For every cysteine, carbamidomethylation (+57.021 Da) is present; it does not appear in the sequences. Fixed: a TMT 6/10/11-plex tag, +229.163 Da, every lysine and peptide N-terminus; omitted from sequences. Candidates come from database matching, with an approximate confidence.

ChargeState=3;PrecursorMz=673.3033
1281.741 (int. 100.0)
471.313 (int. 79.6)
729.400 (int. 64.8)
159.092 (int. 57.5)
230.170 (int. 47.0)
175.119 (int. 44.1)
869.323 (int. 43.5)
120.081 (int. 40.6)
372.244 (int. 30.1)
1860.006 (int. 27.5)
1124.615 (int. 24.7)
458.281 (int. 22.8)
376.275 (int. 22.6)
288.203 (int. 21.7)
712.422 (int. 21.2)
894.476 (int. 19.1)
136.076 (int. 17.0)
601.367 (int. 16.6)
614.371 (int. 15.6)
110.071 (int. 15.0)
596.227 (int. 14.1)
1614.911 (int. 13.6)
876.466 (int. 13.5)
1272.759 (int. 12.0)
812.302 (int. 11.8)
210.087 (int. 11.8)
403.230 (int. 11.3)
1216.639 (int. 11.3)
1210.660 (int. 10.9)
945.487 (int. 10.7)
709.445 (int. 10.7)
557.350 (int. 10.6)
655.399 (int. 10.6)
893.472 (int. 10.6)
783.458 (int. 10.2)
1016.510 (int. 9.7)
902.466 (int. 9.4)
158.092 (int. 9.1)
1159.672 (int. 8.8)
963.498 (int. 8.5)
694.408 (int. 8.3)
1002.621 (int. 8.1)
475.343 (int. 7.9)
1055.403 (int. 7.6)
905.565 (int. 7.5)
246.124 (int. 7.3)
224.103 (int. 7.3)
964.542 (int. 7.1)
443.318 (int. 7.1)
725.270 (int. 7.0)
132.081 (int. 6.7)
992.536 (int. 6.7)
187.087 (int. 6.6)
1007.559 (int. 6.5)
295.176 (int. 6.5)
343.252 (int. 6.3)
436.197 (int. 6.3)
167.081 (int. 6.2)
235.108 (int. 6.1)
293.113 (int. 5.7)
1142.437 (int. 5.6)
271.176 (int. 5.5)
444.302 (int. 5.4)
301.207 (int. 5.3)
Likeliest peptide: LDVGN[+0.9840]FSWGSECCTR (99%)
PTMs: deamidation on N5; Chemical formula: C82[13C]4H129N22[15N]O29S2; Error: +0.4 ppm; Explained intensity: 41%; Bond coverage: 13 of 14; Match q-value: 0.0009; Protein match: Small ribosomal subunit protein eS8 (RPS8, P62241); Location: 60-74; Protein's organism: Homo sapiens
Ion assignments: 120.081 immonium F, 158.092 y1-NH3, 159.092 immonium W, 175.119 y1, 210.087 y3-NH3++, 230.170 whole tag, 343.252 b1, 436.197 y3, 458.281 b2, 557.350 b3, 596.227 y4, 614.371 b4, 725.270 y5, 729.400 b5, 812.302 y6, 869.323 y7, 876.466 b6, 945.487 b7-H2O, 963.498 b7, 1055.403 y8, 1142.437 y9

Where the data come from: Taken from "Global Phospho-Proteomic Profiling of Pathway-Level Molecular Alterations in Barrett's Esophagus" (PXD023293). Sample organism: Homo sapiens. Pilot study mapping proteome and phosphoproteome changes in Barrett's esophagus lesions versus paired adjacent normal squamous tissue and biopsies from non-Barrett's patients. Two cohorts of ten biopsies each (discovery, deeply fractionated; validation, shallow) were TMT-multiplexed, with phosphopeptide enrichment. Experimental condition: material: esophageal biopsy; multiplexed: Barrett's esophagus, paired adjacent normal and non-Barrett's control biopsies. The peptides result from digestion with trypsin. Tandem mass spectra were obtained on Q Exactive HF-X. Processing: isotope clusters collapsed and converted to charge 1; other peaks left as measured.